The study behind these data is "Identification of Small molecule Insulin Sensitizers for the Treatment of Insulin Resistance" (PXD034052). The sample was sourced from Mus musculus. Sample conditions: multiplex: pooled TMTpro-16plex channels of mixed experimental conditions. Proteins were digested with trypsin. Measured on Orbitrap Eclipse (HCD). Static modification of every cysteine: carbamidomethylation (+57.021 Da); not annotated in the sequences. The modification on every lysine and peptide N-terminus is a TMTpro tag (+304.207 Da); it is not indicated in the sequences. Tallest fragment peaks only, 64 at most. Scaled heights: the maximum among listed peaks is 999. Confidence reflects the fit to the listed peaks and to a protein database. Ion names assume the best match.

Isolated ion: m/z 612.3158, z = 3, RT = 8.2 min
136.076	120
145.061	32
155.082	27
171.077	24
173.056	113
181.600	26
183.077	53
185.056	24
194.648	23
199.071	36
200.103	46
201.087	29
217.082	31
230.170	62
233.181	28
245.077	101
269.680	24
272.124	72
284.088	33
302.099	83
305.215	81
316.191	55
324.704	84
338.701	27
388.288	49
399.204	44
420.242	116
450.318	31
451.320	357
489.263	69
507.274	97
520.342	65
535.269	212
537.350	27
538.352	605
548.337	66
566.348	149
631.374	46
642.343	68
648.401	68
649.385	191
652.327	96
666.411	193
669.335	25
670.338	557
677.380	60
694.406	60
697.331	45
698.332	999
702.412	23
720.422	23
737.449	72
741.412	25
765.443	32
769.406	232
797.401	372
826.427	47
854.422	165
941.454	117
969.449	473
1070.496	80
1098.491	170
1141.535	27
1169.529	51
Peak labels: none
ID: no confident match
Observed mass: 1833.926 Da